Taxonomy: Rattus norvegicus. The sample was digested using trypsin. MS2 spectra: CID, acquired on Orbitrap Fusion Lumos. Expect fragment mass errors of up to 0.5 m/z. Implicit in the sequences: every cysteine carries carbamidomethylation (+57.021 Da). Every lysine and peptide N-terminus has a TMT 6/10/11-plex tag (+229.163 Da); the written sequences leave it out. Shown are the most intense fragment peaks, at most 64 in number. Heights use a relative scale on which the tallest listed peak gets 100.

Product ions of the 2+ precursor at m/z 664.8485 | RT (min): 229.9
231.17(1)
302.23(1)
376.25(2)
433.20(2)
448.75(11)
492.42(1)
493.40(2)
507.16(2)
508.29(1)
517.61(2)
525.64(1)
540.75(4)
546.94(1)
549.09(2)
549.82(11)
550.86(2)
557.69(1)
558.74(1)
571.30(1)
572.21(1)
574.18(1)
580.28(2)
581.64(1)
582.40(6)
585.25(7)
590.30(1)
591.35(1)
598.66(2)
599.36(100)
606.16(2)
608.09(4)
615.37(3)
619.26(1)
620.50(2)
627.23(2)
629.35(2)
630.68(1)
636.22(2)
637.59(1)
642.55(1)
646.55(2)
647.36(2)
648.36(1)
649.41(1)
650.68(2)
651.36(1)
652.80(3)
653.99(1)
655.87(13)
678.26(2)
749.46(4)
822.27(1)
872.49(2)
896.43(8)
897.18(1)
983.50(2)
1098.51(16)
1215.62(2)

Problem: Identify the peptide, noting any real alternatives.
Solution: YGVEAFSDVL
Confidence: near certain, 99%

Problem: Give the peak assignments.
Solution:
- 433.20: y4
- 655.87: precursor-H2O^2
- 749.46: b5
- 896.43: b6
- 1098.51: b8